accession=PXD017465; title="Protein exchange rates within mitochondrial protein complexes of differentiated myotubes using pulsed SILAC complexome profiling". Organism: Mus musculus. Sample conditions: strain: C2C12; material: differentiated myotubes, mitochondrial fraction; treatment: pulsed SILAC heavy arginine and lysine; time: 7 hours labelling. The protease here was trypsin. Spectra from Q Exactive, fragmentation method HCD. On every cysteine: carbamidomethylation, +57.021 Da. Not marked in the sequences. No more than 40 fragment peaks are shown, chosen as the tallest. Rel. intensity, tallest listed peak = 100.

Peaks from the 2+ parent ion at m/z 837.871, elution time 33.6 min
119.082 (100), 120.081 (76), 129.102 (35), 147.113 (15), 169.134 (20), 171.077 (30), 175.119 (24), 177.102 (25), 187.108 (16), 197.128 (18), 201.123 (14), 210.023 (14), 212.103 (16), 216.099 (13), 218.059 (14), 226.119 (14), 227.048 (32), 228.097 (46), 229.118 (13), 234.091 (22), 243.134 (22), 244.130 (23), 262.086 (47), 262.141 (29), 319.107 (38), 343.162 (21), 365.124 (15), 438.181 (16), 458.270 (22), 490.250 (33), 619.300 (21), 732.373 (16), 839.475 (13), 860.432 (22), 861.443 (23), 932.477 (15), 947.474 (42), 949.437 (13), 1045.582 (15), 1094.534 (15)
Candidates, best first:
- TCGFDFSGALEDIS(+27.99)K (fairly high, 90%)
Elemental formula: C72H107N17O27S | Calculated monoisotopic mass: 1673.7243 Da | Intensity explained: 46% | Backbone bonds with an ion: 10 of 14 | Protein match: Aspartate aminotransferase, mitochondrial (Got2, P05202) | Position in protein: 186-200 | Organism: Mus musculus | Stretches of unproven order: T1-C2, F4-D5, G8-A9, D12-I13
Interpreted peaks:
- 120.081: immonium F
- 129.102: y1-H2O
- 147.113: y1
- 216.099: internal-SGA
- 234.091: a2
- 244.130: y2-H2O
- 262.086: b2
- 262.141: y2
- 319.107: b3
- 490.250: y4
- 619.300: y5
- 732.373: y6
- 860.432: y8
- 861.443: y8 M+1
- 947.474: y9
- 1094.534: y10